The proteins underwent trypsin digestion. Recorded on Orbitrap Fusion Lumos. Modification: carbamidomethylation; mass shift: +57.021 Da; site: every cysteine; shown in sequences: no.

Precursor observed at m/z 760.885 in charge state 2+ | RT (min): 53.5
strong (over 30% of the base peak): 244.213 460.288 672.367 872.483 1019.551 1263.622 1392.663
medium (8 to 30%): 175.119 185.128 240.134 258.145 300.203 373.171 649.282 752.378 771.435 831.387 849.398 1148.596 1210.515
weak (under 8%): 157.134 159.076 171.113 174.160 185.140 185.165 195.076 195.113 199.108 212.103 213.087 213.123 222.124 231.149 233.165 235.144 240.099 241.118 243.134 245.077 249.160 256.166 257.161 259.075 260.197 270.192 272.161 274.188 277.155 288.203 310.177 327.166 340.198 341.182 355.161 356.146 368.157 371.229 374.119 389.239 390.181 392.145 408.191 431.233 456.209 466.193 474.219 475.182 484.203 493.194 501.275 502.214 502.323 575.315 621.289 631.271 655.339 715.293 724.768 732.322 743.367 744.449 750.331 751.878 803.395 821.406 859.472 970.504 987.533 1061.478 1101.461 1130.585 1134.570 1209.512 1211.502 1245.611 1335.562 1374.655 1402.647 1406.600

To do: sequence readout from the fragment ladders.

Converting the precursor at m/z 760.885 (2+) to neutral mass gives 1519.755 Da.

Stepping through the y ions from the C-terminus, beginning from water plus a proton (19.018):
y1 175.119: +156.101 = R
y2 274.188: +99.069 = V
y4 460.288: +186.100 = a gap that may be S + V (this step gives no order)
y5 575.315: +115.027 = D
y6 672.367: +97.052 = P
y7 771.435: +99.068 = V
y8 872.483: +101.048 = T
y9 1019.551: +147.068 = F
y10 1148.596: +129.045 = E
y11 1263.622: +115.026 = D
y12 1392.663: +129.041 = E
End of the y ladder to MH+: 128.10 = K

For the b series, read from the N-terminus and start from a proton (1.007):
b2 258.145: +257.138 = a gap that may be E + K, or R + T (this step gives no order)
b3 373.171: +115.026 = D
b4 502.214: +129.043 = E
b5 649.282: +147.068 = F
b6 750.331: +101.049 = T
b7 849.398: +99.067 = V
b9 1061.478: +212.080 = a gap that may be D + P (this step gives no order)

Result: KEDEFTVPD[186.100 Da]VR, incomplete where a mass is shown.

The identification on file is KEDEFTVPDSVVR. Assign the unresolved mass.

- SV: calculated 186.100, observed 186.100
Its calculated mass is 1519.752 Da, and the precursor gives 1519.755.

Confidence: 99%
Ions assigned: y1 = 175.119 | y2 = 274.188 | y4 = 460.288 | y5 = 575.315 | y6 = 672.367 | y7 = 771.435 | y8 = 872.483 | y9 = 1019.551 | y10 = 1148.596 | y11 = 1263.622 | y12 = 1392.663 | b2 = 258.145 | b3 = 373.171 | b4 = 502.214 | b5 = 649.282 | b6 = 750.331 | b7 = 849.398 | b9 = 1061.478 | y2-NH3 = 257.161 | y6-NH3 = 655.339 | y9-H2O 2+ = 501.275 | y10-H2O = 1130.585 | y11-H2O = 1245.611 | y12-H2O = 1374.655 | b2-H2O = 240.134 | b2-NH3 = 241.118 | b3-H2O = 355.161 | b3-NH3 = 356.146 | b4-H2O = 484.203 | b5-H2O = 631.271 | b6-H2O = 732.322 | b7-H2O = 831.387 | a4 = 474.219 | a5 = 621.289 | a7 = 821.406 | precursor-H2O 2+ = 751.878 | PD internal = 213.087 | ED internal = 245.077 | EDE internal = 374.119 | DEF internal = 392.145 | DEFT internal = 493.194 | precursor-H2O 2+ iso1 = 752.378